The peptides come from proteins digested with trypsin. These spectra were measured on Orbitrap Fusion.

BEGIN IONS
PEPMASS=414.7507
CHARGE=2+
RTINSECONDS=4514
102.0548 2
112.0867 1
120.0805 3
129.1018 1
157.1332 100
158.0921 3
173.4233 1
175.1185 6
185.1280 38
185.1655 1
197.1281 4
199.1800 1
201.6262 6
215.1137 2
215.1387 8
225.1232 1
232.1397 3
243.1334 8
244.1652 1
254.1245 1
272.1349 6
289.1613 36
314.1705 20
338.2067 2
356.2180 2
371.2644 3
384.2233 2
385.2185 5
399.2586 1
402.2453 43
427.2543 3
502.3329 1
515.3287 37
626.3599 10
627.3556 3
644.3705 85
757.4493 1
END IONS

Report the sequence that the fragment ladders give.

Precursor at m/z 414.7507 and 2+, hence neutral mass 827.487 Da.

The y series is read from the C-terminus and starts from water plus a proton (19.018):
y1 175.1185: +156.1007 = R
y2 232.1397: +57.0212 = G
y3 289.1613: +57.0216 = G
y4 402.2453: +113.0840 = L/I
y5 515.3287: +113.0834 = L/I
y6 644.3705: +129.0418 = E
y7 757.4493: +113.0788 = L/I
End of the y ladder to MH+: 71.04 = A

b ions, from the N-terminus, starting at a proton (1.007):
b2 185.1280: +184.1207 = a gap that may be A + L/I (this step gives no order)
b3 314.1705: +129.0425 = E
b4 427.2543: +113.0838 = L/I

AIEILGGR matches; calculated mass 827.487 Da. The mass differences alone cannot distinguish L from I.

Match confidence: 0.99
Identified fragments:
  102.0548 immonium E
  112.0867 immonium R-NH3
  157.1332 a2+
  158.0921 y1-NH3+
  175.1185 y1+
  185.1280 b2+
  201.6262 y4++
  215.1137 y2-NH3+
  215.1387 IE-CO internal
  225.1232 IE-H2O internal
  232.1397 y2+
  243.1334 IE internal
  272.1349 y3-NH3+
  289.1613 y3+
  314.1705 b3+
  338.2067 IEI-H2O internal
  356.2180 IEI internal
  385.2185 y4-NH3+
  399.2586 a4+
  402.2453 y4+
  427.2543 b4+
  515.3287 y5+
  626.3599 y6-H2O+
  644.3705 y6+
  757.4493 y7+